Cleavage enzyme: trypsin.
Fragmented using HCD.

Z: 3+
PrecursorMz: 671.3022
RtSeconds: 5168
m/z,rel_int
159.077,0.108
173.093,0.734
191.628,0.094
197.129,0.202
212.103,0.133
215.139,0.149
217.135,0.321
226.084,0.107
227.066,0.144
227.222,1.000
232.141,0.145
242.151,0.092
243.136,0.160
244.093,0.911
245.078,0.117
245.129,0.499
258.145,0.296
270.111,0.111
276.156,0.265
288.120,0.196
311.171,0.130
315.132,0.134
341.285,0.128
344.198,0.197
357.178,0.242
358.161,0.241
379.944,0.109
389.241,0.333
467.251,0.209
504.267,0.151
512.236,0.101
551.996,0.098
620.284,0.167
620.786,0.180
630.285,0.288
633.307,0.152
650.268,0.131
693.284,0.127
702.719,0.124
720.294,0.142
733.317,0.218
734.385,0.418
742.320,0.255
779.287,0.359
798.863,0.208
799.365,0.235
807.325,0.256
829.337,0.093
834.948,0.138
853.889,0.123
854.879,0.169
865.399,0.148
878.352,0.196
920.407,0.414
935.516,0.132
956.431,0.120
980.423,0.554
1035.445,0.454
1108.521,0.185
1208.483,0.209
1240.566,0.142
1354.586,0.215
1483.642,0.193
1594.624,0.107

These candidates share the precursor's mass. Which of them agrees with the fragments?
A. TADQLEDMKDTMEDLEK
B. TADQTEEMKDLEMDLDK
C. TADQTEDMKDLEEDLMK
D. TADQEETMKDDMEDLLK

Best fit: A
Series b and y, matched ions: 15 for A, 4 for B, 4 for C and 4 for D.

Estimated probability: 0.99
Matched peaks:
| m/z | ion |
|---|---|
| 173.093 | b2 |
| 258.145 | y2-H2O |
| 270.111 | b3-H2O |
| 276.156 | y2 |
| 288.120 | b3 |
| 315.132 | ADQ internal |
| 357.178 | DQL internal |
| 358.161 | LED internal |
| 389.241 | y3 |
| 504.267 | y4 |
| 512.236 | b5-NH3 |
| 620.284 | y10 2+ |
| 620.786 | y10 2+ isotope |
| 633.307 | y5 |
| 733.317 | y12-H2O 2+ |
| 742.320 | y12 2+ |
| 798.863 | y13 2+ |
| 799.365 | y13 2+ isotope |
| 853.889 | y14-H2O 2+ |
| 865.399 | y7 |
| 920.407 | y15 2+ |
| 980.423 | y8 |
| 1108.521 | y9 |
| 1354.586 | y11 |
| 1483.642 | y12 |